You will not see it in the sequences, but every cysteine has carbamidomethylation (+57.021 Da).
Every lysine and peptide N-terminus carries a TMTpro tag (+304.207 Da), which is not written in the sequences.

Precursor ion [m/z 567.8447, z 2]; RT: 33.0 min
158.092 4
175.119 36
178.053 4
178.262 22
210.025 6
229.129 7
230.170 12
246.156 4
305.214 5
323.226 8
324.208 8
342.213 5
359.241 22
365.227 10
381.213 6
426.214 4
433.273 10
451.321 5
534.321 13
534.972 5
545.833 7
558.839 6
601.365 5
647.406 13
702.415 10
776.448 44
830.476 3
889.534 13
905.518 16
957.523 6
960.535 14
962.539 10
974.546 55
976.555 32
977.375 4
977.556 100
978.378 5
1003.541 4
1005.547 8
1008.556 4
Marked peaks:
mz,ion
776.448,b4
175.119,y1
359.241,y3
647.406,b3
889.534,b5
534.321,b2
702.415,y6
433.273,b1
229.129,y2-NH3
558.839,precursor-H2O^2
342.213,y3-NH3
601.365,y5
305.214,intact tag
158.092,y1-NH3
246.156,y2
Best hit: QTLELAR [weak]; or QTLEIAR [weak]
The I/L forms fit the peaks equally well.
Observed mass: 1133.675 Da

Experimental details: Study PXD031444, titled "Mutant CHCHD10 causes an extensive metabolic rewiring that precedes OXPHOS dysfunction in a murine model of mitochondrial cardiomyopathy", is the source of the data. The sample under study is from Mus musculus. Experimental condition: material: heart. The protease here was trypsin. Instrument: Orbitrap Fusion Lumos, HCD.